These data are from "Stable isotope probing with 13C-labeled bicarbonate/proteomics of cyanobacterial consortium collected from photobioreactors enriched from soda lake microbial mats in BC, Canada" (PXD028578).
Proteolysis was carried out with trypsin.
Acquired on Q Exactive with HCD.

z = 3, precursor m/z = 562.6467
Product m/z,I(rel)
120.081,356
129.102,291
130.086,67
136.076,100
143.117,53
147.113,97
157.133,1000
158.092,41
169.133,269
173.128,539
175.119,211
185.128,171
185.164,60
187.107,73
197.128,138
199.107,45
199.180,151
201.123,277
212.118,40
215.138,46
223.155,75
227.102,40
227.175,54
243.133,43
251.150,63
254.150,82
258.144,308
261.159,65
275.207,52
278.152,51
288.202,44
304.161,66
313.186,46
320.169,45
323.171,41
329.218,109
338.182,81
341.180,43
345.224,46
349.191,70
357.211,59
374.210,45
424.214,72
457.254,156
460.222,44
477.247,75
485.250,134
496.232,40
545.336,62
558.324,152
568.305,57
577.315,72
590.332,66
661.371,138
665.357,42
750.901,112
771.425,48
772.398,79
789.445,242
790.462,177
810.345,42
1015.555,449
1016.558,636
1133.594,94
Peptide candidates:
* SLGVPVGSTVQAIQAMK (99%)
Molecular formula: C73H128N20O23S; Monoisotopic mass: 1684.9182 Da; Matched intensity: 30%; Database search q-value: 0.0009; Residues whose order the peaks leave open: S1-L2, P5-V6, G7-Q11
Peak identities:
ion	m/z
y1-H2O	129.102
y1-NH3	130.086
y1	147.113
a2	173.128
b2	201.123
GVP internal	254.150
b3	258.144
y2	278.152
QAI internal	313.186
a4	329.218
PVGS internal	341.180
y3	349.191
b4	357.211
y4-NH3	460.222
y4	477.247
y5	590.332
y6	661.371
y13(2+)	665.357
y7-NH3	772.398
y11	1133.594